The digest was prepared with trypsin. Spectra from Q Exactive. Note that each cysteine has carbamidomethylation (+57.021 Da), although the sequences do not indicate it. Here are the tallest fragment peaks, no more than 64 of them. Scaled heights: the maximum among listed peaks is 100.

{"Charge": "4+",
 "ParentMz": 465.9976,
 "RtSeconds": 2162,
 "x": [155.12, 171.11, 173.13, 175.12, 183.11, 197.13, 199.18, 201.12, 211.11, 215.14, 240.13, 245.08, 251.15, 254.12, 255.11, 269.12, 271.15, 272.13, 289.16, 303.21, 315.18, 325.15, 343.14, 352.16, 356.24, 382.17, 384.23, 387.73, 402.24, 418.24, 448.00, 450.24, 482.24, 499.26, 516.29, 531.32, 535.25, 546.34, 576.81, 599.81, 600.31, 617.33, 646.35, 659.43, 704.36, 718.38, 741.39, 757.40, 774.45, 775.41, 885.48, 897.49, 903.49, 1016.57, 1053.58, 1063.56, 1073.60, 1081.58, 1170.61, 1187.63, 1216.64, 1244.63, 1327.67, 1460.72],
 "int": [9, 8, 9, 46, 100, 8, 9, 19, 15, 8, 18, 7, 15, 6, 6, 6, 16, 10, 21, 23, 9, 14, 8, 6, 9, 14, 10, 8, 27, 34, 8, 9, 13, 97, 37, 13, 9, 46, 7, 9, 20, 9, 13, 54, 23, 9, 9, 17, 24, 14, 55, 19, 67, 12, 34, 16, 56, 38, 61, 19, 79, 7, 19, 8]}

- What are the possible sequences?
  RNLDIERPSYTNLNR
Reliability: confident, 98%
Lower-ranked matches: nothing close

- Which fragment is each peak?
    175.12 y1
  254.12 b2-NH3
  271.15 b2
  272.13 y2-NH3
  289.16 y2
  356.24 a3
  384.23 b3
  402.24 y3
  482.24 b4-NH3
  499.26 b4
  516.29 y4
  600.31 y5-NH3
  741.39 b6
  897.49 b7
  1053.58 a9
  1063.56 b9-H2O
  1081.58 b9
  1216.64 a10
  1244.63 b10
  1327.67 b11-H2O
  1460.72 y12-NH3